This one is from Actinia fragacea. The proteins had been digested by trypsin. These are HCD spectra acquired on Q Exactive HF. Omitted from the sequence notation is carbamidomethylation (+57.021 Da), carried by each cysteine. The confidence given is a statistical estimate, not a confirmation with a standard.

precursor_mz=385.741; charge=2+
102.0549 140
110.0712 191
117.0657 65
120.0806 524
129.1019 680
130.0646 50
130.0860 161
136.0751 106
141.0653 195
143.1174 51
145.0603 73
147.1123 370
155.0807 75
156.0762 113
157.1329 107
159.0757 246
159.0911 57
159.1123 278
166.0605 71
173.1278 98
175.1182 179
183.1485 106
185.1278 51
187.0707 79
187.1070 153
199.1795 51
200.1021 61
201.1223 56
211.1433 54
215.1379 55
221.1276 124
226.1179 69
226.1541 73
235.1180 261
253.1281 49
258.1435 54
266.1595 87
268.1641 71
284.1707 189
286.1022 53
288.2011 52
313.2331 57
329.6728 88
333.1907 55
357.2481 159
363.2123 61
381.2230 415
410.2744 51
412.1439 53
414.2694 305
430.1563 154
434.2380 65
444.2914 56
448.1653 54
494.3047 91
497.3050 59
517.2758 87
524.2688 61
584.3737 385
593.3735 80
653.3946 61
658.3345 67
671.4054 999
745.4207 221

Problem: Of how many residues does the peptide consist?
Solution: Its length is 8 residues.

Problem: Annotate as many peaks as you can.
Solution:
y1-H2O+	129.1019
y1-NH3+	130.0860
y1+	147.1123
a2+	159.1123
b2+	187.1070
b3-H2O+	226.1179
int SGL	258.1435
int LGP	268.1641
y3+	357.2481
y4+	414.2694
y6+	584.3737
y7-H2O+	653.3946
y7+	671.4054

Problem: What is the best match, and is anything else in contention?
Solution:
1) VSGLGPIK, 99%

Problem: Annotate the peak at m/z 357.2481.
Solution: m/z 357.2481 corresponds to y3+, i.e. the last 3 residues (PIK), charge 1+.

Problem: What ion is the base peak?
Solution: Ion y7+ is the peak at m/z 671.4054: the last 7 residues (SGLGPIK), charge 1+.

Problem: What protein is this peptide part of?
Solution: procollagen-proline 3-dioxygenase (LOC116308765, A0A6P8J5V7, Actinia tenebrosa), residues 413 to 420.